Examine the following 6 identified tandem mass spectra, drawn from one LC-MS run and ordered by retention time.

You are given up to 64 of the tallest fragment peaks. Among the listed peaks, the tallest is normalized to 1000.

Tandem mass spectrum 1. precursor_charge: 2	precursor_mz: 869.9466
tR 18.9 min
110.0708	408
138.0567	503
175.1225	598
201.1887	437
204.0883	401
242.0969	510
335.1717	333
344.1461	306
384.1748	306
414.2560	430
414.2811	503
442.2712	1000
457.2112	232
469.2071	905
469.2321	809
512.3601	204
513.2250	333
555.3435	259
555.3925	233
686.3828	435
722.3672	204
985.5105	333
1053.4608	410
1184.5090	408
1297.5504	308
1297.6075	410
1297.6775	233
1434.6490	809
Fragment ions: 110.0708: imm. H | 414.2811: a1 | 442.2712: b1 | 469.2321: y3 | 555.3435: b2 | 686.3828: b3 | 985.5105: b6 | 1053.4608: y9 | 1184.5090: y10 | 1297.6075: y11
Sequence: (+304.21)-HIMGQNVADYMR (confidence 0.90)
Modifications: an iTRAQ 8-plex tag on the N-terminus; Cleavages seen: 5 of 11; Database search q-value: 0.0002; Measured neutral mass: 1737.879 Da

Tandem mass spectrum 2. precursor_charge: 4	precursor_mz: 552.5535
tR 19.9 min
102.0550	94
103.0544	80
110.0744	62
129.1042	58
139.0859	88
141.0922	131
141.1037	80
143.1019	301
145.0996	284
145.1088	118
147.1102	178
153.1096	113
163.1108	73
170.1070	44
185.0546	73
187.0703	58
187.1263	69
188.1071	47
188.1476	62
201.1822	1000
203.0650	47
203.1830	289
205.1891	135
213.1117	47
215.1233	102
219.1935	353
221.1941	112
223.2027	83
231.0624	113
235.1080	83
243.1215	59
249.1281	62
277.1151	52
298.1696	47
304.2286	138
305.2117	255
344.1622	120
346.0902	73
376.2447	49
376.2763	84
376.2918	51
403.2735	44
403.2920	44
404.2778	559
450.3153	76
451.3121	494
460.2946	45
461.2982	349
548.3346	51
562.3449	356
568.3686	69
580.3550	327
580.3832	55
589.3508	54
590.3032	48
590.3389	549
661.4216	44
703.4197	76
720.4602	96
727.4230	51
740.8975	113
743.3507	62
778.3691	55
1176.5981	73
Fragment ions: 102.0550: imm. E | 305.2117: tag ion | 404.2778: b1 | 451.3121: y1 | 461.2982: b2 | 562.3449: a3 | 568.3686: b5^2 | 580.3550: y2 | 590.3389: b3 | 703.4197: b4 | 727.4230: y3 | 740.8975: b8^2
Sequence: (+304.21)-VGELK(+304.21)DDDFEK(+304.21) (confidence 0.99)
Modifications: an iTRAQ 8-plex tag on the N-terminus, an iTRAQ 8-plex tag on K5 and an iTRAQ 8-plex tag on K11; Cleavages seen: 8 of 10; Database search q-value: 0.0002; Measured neutral mass: 2206.185 Da

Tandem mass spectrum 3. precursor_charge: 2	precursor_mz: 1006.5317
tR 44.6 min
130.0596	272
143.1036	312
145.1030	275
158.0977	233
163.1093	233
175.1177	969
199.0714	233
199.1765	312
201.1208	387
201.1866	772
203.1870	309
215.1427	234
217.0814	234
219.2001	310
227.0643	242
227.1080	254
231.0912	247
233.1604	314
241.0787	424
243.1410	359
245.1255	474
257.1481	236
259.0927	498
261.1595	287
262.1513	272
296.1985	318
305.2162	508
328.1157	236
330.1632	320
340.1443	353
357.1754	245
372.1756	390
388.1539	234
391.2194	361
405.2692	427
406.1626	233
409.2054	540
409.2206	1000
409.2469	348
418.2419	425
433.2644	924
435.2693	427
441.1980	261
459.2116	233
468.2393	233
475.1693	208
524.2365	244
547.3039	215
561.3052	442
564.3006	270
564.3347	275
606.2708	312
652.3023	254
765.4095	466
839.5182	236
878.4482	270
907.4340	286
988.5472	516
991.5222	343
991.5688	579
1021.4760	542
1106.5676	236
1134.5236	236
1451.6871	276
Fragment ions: 175.1177: y1 | 245.1255: y2-NH3 | 262.1513: y2 | 357.1754: int. LQD | 405.2692: a1 | 409.2206: y3 | 433.2644: b1 | 524.2365: y4 | 652.3023: y5 | 991.5688: y8 | 1021.4760: b6 | 1106.5676: y9 | 1451.6871: y12
Sequence: (+304.21)-QQSEEDLLLQDFSR (confidence 0.99)
Modifications: an iTRAQ 8-plex tag on the N-terminus; Cleavages seen: 9 of 13; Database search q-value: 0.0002; Measured neutral mass: 2011.049 Da

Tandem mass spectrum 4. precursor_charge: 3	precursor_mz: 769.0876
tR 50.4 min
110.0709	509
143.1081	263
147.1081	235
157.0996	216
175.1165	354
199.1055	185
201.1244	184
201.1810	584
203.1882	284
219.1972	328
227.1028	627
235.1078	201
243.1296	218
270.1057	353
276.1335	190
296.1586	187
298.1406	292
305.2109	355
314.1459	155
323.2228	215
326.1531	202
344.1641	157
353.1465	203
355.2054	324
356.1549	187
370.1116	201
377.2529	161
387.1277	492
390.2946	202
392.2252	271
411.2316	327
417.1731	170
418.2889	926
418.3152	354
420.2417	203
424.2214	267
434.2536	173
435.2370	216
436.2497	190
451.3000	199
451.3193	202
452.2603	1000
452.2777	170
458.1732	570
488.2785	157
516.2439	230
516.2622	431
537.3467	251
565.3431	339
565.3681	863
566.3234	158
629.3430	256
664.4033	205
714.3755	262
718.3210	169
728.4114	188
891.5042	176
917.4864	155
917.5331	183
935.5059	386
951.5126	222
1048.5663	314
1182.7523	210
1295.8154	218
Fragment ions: 175.1165: y1 | 270.1057: int. PGD | 305.2109: tag ion | 355.2054: y3-CH4SO | 390.2946: a1 | 417.1731: int. FPGD | 418.2889: b1 | 452.2603: y4-CH4SO | 516.2622: y4 | 565.3431: y5-CH4SO | 565.3681: b2 | 629.3430: y5 | 728.4114: y6 | 917.4864: b6-H2O | 935.5059: b6
Sequence: (+304.21)-IFPGDTILETGEVIPPM(+15.99)R (confidence 0.90)
Modifications: an iTRAQ 8-plex tag on the N-terminus and oxidation on M17; Cleavages seen: 7 of 17; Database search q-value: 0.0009; Measured neutral mass: 2304.241 Da

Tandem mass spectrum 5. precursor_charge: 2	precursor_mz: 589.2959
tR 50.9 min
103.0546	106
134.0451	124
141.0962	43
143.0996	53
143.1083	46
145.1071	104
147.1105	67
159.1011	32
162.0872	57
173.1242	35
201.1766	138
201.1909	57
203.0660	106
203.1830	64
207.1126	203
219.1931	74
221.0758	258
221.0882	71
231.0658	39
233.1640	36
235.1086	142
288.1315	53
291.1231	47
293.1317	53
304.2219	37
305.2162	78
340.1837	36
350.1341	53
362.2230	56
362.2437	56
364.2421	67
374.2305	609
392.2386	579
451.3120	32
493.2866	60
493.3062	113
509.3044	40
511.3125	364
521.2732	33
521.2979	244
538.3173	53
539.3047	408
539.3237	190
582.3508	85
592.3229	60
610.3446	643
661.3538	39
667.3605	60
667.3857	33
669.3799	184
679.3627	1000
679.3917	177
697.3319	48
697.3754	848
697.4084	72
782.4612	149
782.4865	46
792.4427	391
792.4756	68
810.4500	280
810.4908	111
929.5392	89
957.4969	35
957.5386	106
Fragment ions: 134.0451: y1 | 203.0660: y2-H2O | 221.0758: y2 | 350.1341: y3-H2O | 364.2421: a1 | 392.2386: b1 | 511.3125: a2 | 521.2979: b2-H2O | 539.3047: b2 | 582.3508: a3 | 592.3229: b3-H2O | 610.3446: b3 | 669.3799: a4 | 679.3627: b4-H2O | 697.3754: b4 | 782.4612: a5 | 792.4427: b5-H2O | 810.4500: b5 | 957.5386: b6
Sequence: (+304.21)-SFASLFSD (confidence 0.99)
Modifications: an iTRAQ 8-plex tag on the N-terminus; Cleavages seen: 7 of 7; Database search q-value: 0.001; Measured neutral mass: 1176.577 Da

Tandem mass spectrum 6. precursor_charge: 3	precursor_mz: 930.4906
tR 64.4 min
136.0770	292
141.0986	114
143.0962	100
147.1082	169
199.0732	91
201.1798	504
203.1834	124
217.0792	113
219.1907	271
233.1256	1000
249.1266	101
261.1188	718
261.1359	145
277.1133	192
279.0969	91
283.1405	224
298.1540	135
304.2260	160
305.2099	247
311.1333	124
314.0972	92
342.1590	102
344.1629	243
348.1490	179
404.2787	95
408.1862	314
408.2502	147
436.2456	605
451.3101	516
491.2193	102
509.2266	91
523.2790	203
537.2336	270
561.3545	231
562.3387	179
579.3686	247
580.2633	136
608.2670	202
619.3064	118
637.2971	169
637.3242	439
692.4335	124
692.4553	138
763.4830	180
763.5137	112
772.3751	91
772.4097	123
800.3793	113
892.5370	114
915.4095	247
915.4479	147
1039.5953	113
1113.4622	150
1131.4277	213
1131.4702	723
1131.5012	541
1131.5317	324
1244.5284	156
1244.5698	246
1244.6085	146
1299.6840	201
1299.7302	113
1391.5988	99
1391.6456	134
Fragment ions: 136.0770: imm. Y | 305.2099: tag ion | 348.1490: int. FEA | 408.1862: int. PYF | 408.2502: a1 | 436.2456: b1 | 451.3101: y1 | 523.2790: b2 | 562.3387: y2-NH3 | 579.3686: y2 | 608.2670: int. PYFEA | 619.3064: b3-H2O | 637.3242: b3 | 692.4553: y3 | 763.4830: y4 | 800.3793: b4 | 892.5370: y5 | 915.4095: b5 | 1039.5953: y6 | 1113.4622: b7-H2O | 1131.5012: b7 | 1244.5698: b8 | 1299.7302: y8 | 1391.6456: b9
Sequence: (+304.21)-MSNYDTDLFVPYFEAIQK(+304.21) (confidence 0.99)
Modifications: an iTRAQ 8-plex tag on the N-terminus and an iTRAQ 8-plex tag on K18; Cleavages seen: 15 of 17; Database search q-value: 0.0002; Measured neutral mass: 2788.450 Da

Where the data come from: The biological material was derived from Rattus norvegicus. The sample: strain: Sprague-Dawley; material: whole brain tissue; time: 24 h after surgery; mixed groups: cecal ligation and puncture sepsis and sham surgery. For digestion, trypsin was used. Instrument | TripleTOF 5600.